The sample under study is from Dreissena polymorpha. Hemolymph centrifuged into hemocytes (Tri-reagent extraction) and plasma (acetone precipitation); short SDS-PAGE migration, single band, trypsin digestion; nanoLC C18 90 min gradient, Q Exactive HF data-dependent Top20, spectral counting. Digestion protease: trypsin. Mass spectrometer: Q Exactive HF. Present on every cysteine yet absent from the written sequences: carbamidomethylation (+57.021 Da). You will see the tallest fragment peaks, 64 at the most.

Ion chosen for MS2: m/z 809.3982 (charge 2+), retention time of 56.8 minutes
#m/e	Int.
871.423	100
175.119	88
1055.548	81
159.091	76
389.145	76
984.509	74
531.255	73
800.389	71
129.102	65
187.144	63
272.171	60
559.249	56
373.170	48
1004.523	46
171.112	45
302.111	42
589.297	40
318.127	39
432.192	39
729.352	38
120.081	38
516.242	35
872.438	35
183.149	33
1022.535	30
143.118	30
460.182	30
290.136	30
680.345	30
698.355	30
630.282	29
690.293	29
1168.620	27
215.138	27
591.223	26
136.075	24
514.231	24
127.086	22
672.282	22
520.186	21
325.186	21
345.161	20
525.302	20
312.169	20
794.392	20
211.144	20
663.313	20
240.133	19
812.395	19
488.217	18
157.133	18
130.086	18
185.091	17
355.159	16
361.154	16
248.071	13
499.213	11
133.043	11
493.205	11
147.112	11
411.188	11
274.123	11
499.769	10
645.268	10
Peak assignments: {"133.043": "immonium C(cam)", "175.119": "y1", "185.091": "b2-H2O", "290.136": "b3", "345.161": "internal CLA", "361.154": "internal SCL", "432.192": "internal SCLA", "499.213": "y4-NH3", "516.242": "y4", "630.282": "y5", "729.352": "y6", "800.389": "y7", "871.423": "y8", "984.509": "y9", "1055.548": "y10", "1168.620": "y11"}
Likeliest peptide: TTSCLALAAVNPEDR
P(correct): 0.99
Modifications: only the fixed ones | Chemical formula: C66H112N20O25S | Monoisotopic mass: 1616.7828 Da | Error: -0.6 ppm | Share of listed intensity explained: 32% | Bond coverage: 10 of 14 | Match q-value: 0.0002 | Protein: 60S ribosomal protein L7a (DPMN_156138, A0A9D4J7A4) | Residues: 198-212 | Protein's organism: Dreissena polymorpha | Precursor neutral mass: 1616.782 Da | Residues whose order the peaks leave open: T1-S3, P12-D14